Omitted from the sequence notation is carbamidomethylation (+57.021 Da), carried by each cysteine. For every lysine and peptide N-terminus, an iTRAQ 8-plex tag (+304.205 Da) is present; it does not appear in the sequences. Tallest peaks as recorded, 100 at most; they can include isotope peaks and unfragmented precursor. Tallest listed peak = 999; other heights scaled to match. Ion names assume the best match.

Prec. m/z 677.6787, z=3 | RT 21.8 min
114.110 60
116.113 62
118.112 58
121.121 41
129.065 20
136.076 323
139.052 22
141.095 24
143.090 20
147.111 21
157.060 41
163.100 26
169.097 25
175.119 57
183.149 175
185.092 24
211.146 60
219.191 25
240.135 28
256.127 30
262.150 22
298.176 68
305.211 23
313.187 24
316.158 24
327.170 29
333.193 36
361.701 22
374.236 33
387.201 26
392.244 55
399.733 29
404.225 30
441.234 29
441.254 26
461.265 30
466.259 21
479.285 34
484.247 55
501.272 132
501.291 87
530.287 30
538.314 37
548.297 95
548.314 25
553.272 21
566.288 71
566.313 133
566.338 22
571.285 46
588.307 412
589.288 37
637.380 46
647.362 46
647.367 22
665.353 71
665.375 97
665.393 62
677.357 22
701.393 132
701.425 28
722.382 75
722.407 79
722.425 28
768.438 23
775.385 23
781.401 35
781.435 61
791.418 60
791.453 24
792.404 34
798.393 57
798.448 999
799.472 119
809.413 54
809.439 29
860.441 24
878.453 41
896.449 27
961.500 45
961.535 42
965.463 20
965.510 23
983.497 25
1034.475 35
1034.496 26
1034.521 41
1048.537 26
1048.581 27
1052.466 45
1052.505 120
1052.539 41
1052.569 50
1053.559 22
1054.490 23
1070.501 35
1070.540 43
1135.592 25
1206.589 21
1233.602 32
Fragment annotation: 175.119: y1; 262.150: y2; 333.193: y3; 404.225: y4; 501.272: y5; 588.307: y6; 701.393: y7; 798.448: y8; 399.733: y8²⁺; 961.500: y9; 1048.537: y10; 1135.592: y11; 392.244: b1; 479.285: b2; 566.313: b3; 665.375: b4; 722.407: b5; 809.439: b6; 896.449: b7; 983.497: b8; 1070.540: b9; 1233.602: b10; 316.158: y3-NH3; 387.201: y4-NH3; 484.247: y5-NH3; 571.285: y6-NH3; 781.435: y8-NH3; 461.265: b2-H2O; 548.297: b3-H2O; 647.367: b4-H2O; 791.418: b6-H2O; 878.453: b7-H2O; 1052.505: b9-H2O; 538.314: a3; 637.380: a4; 169.097: internal PA; 183.149: internal PI-CO; 185.092: internal SP; 211.146: internal PI; 240.135: internal PAA; 256.127: internal SPA; 298.176: internal PIS; 136.076: imm Y; 305.211: cleaved tag; 114.110: reporter; 116.113: reporter; 118.112: reporter; 121.121: reporter
Plausible peptides: {"SSSVGSSSSYPISPAASR": 0.99}
Modifications: only the fixed ones | Calculated mass: 2030.0223 Da | Mass error: -4.0 ppm | Share of listed intensity explained: 69% | Bonds covered: 17 of 17 | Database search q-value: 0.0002 | Measured neutral mass: 2030.014 Da | Order taken from the database: none

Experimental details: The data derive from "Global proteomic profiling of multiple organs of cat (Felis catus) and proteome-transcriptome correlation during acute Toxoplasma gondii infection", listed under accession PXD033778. The sample under study is from Felis catus. Recorded for this sample: time: 7 days post-infection. Cleavage enzyme: trypsin. Instrument for these spectra: TripleTOF 5600.